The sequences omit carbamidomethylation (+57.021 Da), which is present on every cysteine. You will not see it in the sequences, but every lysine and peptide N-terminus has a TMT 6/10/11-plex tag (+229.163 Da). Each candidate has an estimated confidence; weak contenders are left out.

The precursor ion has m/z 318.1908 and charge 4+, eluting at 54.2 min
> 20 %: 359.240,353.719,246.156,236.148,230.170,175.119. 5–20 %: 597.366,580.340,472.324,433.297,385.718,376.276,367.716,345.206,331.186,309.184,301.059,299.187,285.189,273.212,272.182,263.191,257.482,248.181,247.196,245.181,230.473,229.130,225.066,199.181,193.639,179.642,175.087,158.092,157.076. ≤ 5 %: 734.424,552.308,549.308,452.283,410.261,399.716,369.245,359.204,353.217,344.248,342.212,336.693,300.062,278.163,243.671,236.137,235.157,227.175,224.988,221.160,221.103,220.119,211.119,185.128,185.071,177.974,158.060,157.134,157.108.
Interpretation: RM(+15.99)QHLIAR
ID confidence: 99%
Modifications: oxidation on M2 | Chemical formula: C51[13C]4H97N18[15N]O13S | Monoisotopic mass: 1268.7338 Da | Mass error: +0.2 ppm | Intensity explained: 34% | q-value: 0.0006 | Source protein: Pyruvate kinase PKM (PKM, P14618) | Location: 376-383 | Cleavage: one end was not made by the enzyme
Assignments: 359.24: y3, 246.16: y2, 175.12: y1, 230.17: whole tag, 472.32: y4, 229.13: y2-NH3, 158.09: y1-NH3, 597.37: b3-CH4SO, 193.64: b1 2+, 331.19: b3 2+, 342.21: y3-NH3, 399.72: b4 2+, 734.42: b4-CH4SO, 157.11: y1-H2O

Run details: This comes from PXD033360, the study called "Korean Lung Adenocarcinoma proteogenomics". The biological source of the sample is Homo sapiens. Recorded for this sample: material: lung tissue; clinical group: never-smoker lung adenocarcinoma without EGFR or ALK alteration; extract: tryptic peptides, high-pH reversed-phase fraction, global proteome; fraction: 4. Proteolysis: trypsin. Instrument: Q Exactive; fragmentation: HCD.